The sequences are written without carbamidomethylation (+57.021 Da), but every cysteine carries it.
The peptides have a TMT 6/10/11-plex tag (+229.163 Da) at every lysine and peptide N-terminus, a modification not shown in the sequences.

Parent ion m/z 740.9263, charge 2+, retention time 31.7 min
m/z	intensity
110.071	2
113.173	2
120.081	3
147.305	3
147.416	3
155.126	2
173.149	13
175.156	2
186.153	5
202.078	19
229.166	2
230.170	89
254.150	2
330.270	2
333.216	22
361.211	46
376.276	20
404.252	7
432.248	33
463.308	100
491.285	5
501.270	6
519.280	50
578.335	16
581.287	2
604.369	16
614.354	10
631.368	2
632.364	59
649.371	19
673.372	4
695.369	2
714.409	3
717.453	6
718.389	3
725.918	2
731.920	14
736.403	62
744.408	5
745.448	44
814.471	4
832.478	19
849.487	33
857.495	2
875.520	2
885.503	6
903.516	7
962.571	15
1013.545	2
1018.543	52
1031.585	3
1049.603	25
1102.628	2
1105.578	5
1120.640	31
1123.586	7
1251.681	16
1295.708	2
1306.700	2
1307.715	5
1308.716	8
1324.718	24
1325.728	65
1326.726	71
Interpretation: MASLISADSK
Confidence: 99%
Chemical formula: C58[13C]8H115N13[15N]2O20S; Theoretical neutral mass: 1479.8373 Da; Bond coverage: 9 of 9; Source protein: C-type cytochrome (EU348_12585, A0A411DNM5); Precursor neutral mass: 1479.838 Da; Cleavage: one end was not made by the enzyme
Ion assignments:
m/z 230.170: cleaved tag
m/z 333.216: a1+
m/z 361.211: b1+
m/z 376.276: y1+
m/z 404.252: a2+
m/z 432.248: b2+
m/z 463.308: y2+
m/z 491.285: a3+
m/z 501.270: b3-H2O+
m/z 519.280: b3+
m/z 578.335: y3+
m/z 604.369: a4+
m/z 614.354: b4-H2O+
m/z 632.364: b4+
m/z 649.371: y4+
m/z 717.453: a5+
m/z 718.389: y5-H2O+
m/z 731.920: prec-H2O++
m/z 736.403: y5+
m/z 745.448: b5+
m/z 814.471: b6-H2O+
m/z 832.478: b6+
m/z 849.487: y6+
m/z 875.520: a7+
m/z 885.503: b7-H2O+
m/z 903.516: b7+
m/z 962.571: y7+
m/z 1018.543: b8+
m/z 1031.585: y8-H2O+
m/z 1049.603: y8+
m/z 1102.628: y9-H2O+
m/z 1105.578: b9+
m/z 1120.640: y9+

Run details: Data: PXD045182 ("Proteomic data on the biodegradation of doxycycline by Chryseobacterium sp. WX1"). Origin (species): Chryseobacterium sp. P567. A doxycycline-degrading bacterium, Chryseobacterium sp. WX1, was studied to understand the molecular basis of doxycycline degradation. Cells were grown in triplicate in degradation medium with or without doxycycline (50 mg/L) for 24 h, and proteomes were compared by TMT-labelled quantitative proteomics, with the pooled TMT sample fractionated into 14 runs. Sample details: strain: WX1; material: cells; time: 24 h; medium: doxycycline degradation medium. Proteins were digested with trypsin. The measurements used Orbitrap Exploris 480 as the mass spectrometer and HCD for fragmentation.